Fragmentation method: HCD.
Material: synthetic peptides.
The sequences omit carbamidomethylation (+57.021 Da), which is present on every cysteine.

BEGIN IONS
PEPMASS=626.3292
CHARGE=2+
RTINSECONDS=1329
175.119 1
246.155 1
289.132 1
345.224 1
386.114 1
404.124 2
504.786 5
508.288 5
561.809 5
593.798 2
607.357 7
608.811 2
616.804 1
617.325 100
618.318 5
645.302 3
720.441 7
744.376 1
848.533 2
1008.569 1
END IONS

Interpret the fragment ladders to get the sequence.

The precursor at m/z 626.3292, charge 2+, has a neutral mass of 1250.644 Da.

y series read C-terminus first; origin at water plus a proton (19.018):
y1 175.119: +156.101 = R
y2 246.155: +71.036 = A
y3 345.224: +99.069 = V
y4 508.288: +163.064 = Y
y5 607.357: +99.069 = V
y6 720.441: +113.084 = L/I
y7 848.533: +128.092 = K
y8 1008.569: +160.036 = C(+57.02)
Difference between MH+ and the last y ion: 243.08 = a mass that would fit D + Q, or E + N, or G + W

From a start of one proton (1.007), the b ions read from the N-terminal end:
b(n) 404.124: +403.117 = residues not identified by this step
b(n) 645.302: +241.178 = a mass that would fit K + L/I
b(n) 744.376: +99.074 = V

Together the steps give <243.08>CKLVYVAR, with each open stretch written as its mass. Mass does not tell L from I, so L stands for either.

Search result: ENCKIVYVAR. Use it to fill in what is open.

EN accounts for the 243.08 gap (calc. 243.086).
The peptide's calculated mass is 1250.644 Da.

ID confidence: almost certain
Assignments: 175.119 [y1]; 246.155 [y2]; 345.224 [y3]; 508.288 [y4]; 607.357 [y5]; 720.441 [y6]; 848.533 [y7]; 1008.569 [y8]; 504.786 [y8^2+]; 561.809 [y9^2+]; 404.124 [b3]; 645.302 [b5]; 744.376 [b6]; 386.114 [b3-H2O]; 617.325 [precursor-H2O^2+]; 289.132 [int CK]